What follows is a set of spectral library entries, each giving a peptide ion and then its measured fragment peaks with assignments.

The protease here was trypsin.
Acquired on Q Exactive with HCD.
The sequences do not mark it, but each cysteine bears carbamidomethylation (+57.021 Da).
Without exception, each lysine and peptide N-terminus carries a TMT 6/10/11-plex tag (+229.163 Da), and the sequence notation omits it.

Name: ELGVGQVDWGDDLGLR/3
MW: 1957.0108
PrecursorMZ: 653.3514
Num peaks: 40
101.07 127 immonium Q
110.07 83
120.08 122
124.09 156
132.08 135
159.09 724 immonium W
170.06 82
175.12 369 y1
183.11 112
186.09 282 internal-GQ
230.17 303 cleaved tag
274.12 119
288.21 138 y2
331.22 77 a1
345.23 92 y3
359.22 299 b1
395.25 247
435.28 144
442.25 82
458.31 559 y4
470.76 84
472.30 202 b2
516.32 186
529.32 999 b3
573.34 285 y5
600.40 240 a4
609.35 653
628.39 551 b4
644.87 313
685.42 265 b5
688.37 105 y6
702.44 149
709.39 276
732.42 91
745.39 517 y7
785.48 125 a6
813.48 446 b6
931.47 384 y8
1027.57 91 b8
1046.50 216 y9
Reliability: 99%

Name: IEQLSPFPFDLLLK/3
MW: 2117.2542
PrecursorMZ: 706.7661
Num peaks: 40
103.48 83
107.30 79
120.08 133 immonium F
151.80 77
152.40 75
169.20 77
170.12 81
185.18 85
214.09 98
217.14 491 internal-PF-CO
227.85 85
230.17 339 cleaved tag
245.13 180 internal-PF
251.25 84
263.10 93 internal-FD
285.60 83
360.16 901 internal-PFD
376.28 680 y1
444.31 72 a2
445.25 86 internal-LSPF
452.56 78
472.30 191 b2
483.41 88
489.37 999 y2
547.36 75
600.36 671 b3
602.45 588 y3
604.28 104 internal-PFPFD
685.45 152 a4
713.45 440 b4
715.54 130 y4
782.47 237 b5-H2O
800.48 831 b5
817.64 82
830.56 143 y5
897.53 97 b6
1016.60 231 a7
1044.60 216 b7
1074.68 128 y7
1373.67 94
Reliability: 99%

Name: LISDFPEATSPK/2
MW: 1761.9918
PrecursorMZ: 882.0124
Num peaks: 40
101.12 64
110.07 76
120.08 61 immonium F
173.15 55
176.16 48
186.15 43
188.16 78
227.10 67 internal-PE
230.17 999 cleaved tag
298.14 53 internal-PEA
315.26 308 a1
343.26 575 b1
376.28 196 y1
377.21 43
428.35 51 a2
447.32 79
456.34 258 b2
473.33 779 y2
490.26 64
490.76 85
491.27 222
541.30 44
542.36 46 y3-H2O
543.38 101 b3
560.37 219 y3
632.40 105
658.40 898 b4
661.42 150 y4
732.45 110 y5
777.48 84 a5
805.47 265 b5
873.00 54 prec-H2O++
958.55 297 y7
1031.57 44 b7
1102.60 78 b8
1105.62 140 y8
1307.67 65
1420.75 56
1605.87 83
1607.89 53
Reliability: 99%

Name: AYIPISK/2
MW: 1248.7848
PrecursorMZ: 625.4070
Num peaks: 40
110.07 44
136.08 79 immonium Y
173.15 38
175.16 27
176.16 51
183.15 37 internal-IP-CO
186.15 41
188.16 76
211.15 36 internal-IP
229.17 36
230.17 915 cleaved tag
248.18 31
273.21 216 a1
300.21 29
301.21 539 b1
305.18 28
315.26 96
343.26 95
376.28 200 y1
436.28 220 a2
463.31 317 y2
464.28 999 b2
464.31 35
505.32 41
515.32 40
516.32 42
518.33 39
549.37 195 a3
576.40 73 y3
577.36 455 b3
672.45 35
673.45 977 y4
786.54 94 y5
787.49 31
907.52 122
949.60 64 y6
1020.64 31
1091.68 69
1092.68 108
1094.69 71
Reliability: 99%